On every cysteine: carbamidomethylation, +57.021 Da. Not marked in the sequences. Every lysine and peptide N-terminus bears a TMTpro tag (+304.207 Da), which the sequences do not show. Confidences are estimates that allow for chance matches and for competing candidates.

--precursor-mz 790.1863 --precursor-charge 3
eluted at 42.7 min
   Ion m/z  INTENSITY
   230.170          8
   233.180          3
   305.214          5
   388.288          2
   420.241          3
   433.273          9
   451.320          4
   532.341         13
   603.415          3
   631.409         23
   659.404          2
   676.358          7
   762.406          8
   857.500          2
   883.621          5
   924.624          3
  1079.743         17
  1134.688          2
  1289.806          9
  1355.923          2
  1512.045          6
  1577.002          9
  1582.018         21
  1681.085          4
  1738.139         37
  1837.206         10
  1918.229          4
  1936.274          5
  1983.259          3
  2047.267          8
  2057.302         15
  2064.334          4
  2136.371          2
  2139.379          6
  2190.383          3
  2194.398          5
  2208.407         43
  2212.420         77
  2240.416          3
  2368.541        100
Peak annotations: {"451.320": "y1 +K", "883.621": "y2 +K", "1079.743": "y4 +PV", "1512.045": "y5 +K", "1738.139": "y7 +PE", "1837.206": "y8 +V", "1936.274": "y9 +V", "433.273": "b1 +Q", "532.341": "b2 +V", "631.409": "b3 +V", "857.500": "b5 +PE", "1289.806": "b6 +K", "1918.229": "b9 +PVK", "603.415": "a3", "2368.541": "prec", "659.404": "int(PEK)", "305.214": "cleaved tag"}
Suggested sequence: QVVPEKPVKK (confident)
Molecular formula: C85[13C]28H194N18[15N]8O26 | Monoisotopic mass: 2367.5360 Da | Precursor mass error: +0.5 ppm | Explained intensity: 51% | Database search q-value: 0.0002

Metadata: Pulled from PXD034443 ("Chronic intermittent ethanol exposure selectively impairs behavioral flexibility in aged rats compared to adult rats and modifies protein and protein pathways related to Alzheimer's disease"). The sample material stems from Rattus norvegicus. Sample conditions: material: hippocampus; time: young adult (8 weeks old at start); tmt mix: ethanol gavage and water gavage rats; fraction: 17. Digestion protease: trypsin. Acquisition instrument: Q Exactive HF.